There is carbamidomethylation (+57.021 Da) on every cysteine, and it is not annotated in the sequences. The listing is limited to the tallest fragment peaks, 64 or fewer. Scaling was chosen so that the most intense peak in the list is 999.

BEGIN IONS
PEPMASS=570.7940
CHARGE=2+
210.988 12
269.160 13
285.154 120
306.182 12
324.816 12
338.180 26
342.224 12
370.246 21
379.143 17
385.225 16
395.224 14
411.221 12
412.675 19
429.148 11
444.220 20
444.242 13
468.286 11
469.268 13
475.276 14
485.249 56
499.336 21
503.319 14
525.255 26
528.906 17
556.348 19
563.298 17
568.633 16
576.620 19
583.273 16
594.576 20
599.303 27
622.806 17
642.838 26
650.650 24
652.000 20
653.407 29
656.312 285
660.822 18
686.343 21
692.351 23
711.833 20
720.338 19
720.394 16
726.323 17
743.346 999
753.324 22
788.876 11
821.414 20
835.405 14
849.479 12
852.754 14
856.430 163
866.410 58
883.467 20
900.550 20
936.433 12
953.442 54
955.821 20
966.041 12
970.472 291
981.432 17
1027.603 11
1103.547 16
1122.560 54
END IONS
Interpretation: GINISGNFYR [confident]
Theoretical neutral mass: 1139.5724 Da
Explained intensity: 66%
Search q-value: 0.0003
Precursor neutral mass: 1139.573 Da
Termini: one end was not made by the enzyme
Matched peaks: 285.154: b3+; 338.180: y2+; 485.249: y3+; 656.312: y5+; 726.323: y6-NH3+; 743.346: y6+; 856.430: y7+; 953.442: y8-NH3+; 970.472: y8+

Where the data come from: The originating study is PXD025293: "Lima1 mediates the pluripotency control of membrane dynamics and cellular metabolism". Species sampled: Mus musculus. The study examines the role of Lima1 in mouse embryos and pluripotent stem cells, including its control by the naive pluripotency circuit and its function in membrane blebbing and mitochondrial energetics. This proteomics dataset identifies potential Lima1 interactors by proximity-dependent biotinylation followed by enrichment of biotinylated peptides. Conditions of this sample: treatment: proximity-dependent biotinylation of Lima1 interactors; extract: anti-biotin antibody enrichment of biotinylated peptides. The digestion used trypsin. The measurements were made on timsTOF Pro. Multiply charged fragments may be listed at their singly charged m/z, since the data were charge-deconvoluted.